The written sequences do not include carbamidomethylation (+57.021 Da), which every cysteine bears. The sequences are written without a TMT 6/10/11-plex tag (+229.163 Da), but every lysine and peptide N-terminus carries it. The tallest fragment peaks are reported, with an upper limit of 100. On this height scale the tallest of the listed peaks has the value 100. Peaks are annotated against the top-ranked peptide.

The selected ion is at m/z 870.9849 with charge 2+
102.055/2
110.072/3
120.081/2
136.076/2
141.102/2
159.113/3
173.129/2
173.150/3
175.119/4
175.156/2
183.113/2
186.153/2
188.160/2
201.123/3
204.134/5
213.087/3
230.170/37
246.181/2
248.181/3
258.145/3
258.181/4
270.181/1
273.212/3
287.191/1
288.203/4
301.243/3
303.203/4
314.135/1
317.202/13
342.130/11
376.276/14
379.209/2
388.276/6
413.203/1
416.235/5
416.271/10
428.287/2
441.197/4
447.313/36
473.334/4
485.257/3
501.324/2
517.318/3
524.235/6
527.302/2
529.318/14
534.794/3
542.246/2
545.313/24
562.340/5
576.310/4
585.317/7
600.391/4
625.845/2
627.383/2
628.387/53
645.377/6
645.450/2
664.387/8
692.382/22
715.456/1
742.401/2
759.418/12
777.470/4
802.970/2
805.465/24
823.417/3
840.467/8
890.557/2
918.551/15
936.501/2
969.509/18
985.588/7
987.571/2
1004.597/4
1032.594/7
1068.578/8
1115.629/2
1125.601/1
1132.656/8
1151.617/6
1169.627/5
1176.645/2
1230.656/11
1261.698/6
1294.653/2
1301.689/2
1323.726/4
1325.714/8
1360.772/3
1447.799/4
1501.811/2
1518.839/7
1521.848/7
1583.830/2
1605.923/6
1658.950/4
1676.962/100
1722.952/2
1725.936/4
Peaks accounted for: 230.170 -> tag ion; 447.313 -> y2; 545.313 -> b3; 805.465 -> b5; 692.382 -> b4; 918.551 -> b6; 376.276 -> y1; 317.202 -> b1; 759.418 -> y5-CH4SO; 1230.656 -> b9-CH4SO; 416.271 -> b2; 1132.656 -> y8-CH4SO; 664.387 -> a4; 1032.594 -> b7; 985.588 -> y7-CH4SO; 645.377 -> y4-CH4SO; 388.276 -> a2; 1261.698 -> y9-CH4SO; 562.340 -> y3; 1004.597 -> a7; 777.470 -> a5; 517.318 -> a3; 1360.772 -> y10-CH4SO; 823.417 -> y5; 1115.629 -> b8-CH4SO; 120.081 -> imm F; 936.501 -> y6; 1301.689 -> b10-CH4SO; 1294.653 -> b9; 890.557 -> a6; 527.302 -> b3-H2O; 102.055 -> imm E
First choice: SVEFLLNM[Oxidation]DAK (confident, 99%)
Modified residues: oxidation on M8 | Chemical formula: C72[13C]8H131N15[15N]2O23S | Precursor error: +1.1 ppm | Matched intensity: 43% | Protein match: Probable manganese-dependent inorganic pyrophosphatase (ppaC, P65752) | Residues: 195-205 | Taxon: Staphylococcus aureus | Neutral mass: 1739.955 Da | Stretches of unproven order: none

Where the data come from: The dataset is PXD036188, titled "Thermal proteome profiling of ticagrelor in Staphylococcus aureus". The sample was prepared from Staphylococcus aureus. Two-dimensional thermal proteome profiling (temperature and ticagrelor concentration) was used to find proteins whose stability or abundance changes when Staphylococcus aureus lysate or live cells are exposed to the antiplatelet drug ticagrelor. This was part of a study of drug combinations in Gram-positive bacteria, where ticagrelor synergised with cationic antibiotics. Sample conditions: tmt mix: ticagrelor doses and temperatures (2D thermal proteome profiling). Protein cleavage by trypsin. Which instrument? Q Exactive.